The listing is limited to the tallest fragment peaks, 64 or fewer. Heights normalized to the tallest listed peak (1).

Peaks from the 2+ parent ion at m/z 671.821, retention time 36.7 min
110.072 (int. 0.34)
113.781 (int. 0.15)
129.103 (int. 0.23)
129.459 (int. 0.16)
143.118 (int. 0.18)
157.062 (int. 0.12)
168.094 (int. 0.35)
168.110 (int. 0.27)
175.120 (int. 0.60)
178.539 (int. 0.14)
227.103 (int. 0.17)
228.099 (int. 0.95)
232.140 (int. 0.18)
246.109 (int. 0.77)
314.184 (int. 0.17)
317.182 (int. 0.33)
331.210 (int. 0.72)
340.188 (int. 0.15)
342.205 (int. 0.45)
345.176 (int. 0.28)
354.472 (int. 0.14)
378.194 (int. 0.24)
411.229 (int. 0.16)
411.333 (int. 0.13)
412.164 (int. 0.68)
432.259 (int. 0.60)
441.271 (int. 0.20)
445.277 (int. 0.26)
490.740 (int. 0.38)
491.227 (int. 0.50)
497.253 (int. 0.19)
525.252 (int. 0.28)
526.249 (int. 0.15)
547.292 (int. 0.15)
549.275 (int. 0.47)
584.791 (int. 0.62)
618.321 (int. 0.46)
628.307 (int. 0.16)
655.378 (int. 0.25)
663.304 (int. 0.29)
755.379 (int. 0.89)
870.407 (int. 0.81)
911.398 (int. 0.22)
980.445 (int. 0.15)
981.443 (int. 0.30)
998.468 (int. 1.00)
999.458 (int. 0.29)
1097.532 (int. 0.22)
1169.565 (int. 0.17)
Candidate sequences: {"SSAVQDHADSLGR": "99%"}
Modifications: none
Monoisotopic mass: 1341.6273 Da
Matched intensity: 65%
Bond coverage: 11 of 12
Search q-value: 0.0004
Observed mass: 1341.627 Da
Order not shown by the fragments: S10-L11
Peaks accounted for: 998.47 y9, 228.10 b3-18, 755.38 y7, 870.41 y8, 246.11 b3, 584.79 y11^2, 432.26 y4, 175.12 y1, 491.23 y9-17^2, 549.28 y10^2, 618.32 y6, 490.74 y9-18^2, 110.07 imm H, 317.18 a4, 981.44 y9-17, 663.30 precursor-17^2, 345.18 b4, 378.19 y7^2, 911.40 b9, 1097.53 y10, 232.14 y2, 628.31 y12^2, 980.45 y9-18, 547.29 y5, 157.06 b2-18

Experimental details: Enzyme: trypsin. Ions fragmented via HCD.